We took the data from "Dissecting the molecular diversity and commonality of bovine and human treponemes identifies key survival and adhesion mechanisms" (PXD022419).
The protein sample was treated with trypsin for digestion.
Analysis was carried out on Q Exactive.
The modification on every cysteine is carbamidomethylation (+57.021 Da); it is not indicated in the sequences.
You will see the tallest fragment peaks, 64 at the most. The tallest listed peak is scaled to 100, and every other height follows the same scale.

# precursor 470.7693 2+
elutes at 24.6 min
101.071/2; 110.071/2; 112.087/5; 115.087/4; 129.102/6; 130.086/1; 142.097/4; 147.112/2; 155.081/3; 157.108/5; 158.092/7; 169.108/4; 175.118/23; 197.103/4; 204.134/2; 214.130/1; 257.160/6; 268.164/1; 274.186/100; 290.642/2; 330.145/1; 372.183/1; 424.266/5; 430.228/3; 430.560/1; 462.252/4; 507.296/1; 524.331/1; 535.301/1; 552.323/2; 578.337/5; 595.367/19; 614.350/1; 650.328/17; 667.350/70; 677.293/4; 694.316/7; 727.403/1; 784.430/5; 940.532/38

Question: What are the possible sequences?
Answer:
- RGPLQDVR [very strong]

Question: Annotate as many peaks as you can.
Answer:
* 101.071 = immonium Q
* 112.087 = immonium R-NH3
* 155.081 = int. GP
* 157.108 = y1-H2O
* 158.092 = y1-NH3
* 175.118 = y1
* 197.103 = b2-NH3
* 214.130 = b2
* 257.160 = y2-NH3
* 268.164 = int. GPL
* 274.186 = y2
* 372.183 = y3-NH3
* 424.266 = b4
* 462.252 = precursor-NH3++
* 524.331 = a5
* 535.301 = b5-NH3
* 552.323 = b5
* 650.328 = b6-NH3
* 667.350 = b6
* 727.403 = y6
* 784.430 = y7
* 940.532 = precursor

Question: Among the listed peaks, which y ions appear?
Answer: y1, y2, y6 and y7.

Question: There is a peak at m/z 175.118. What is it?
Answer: m/z 175.118 is assigned as y1, that is, the last residue (R), charge 1+.

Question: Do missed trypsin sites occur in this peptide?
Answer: 1: after R1.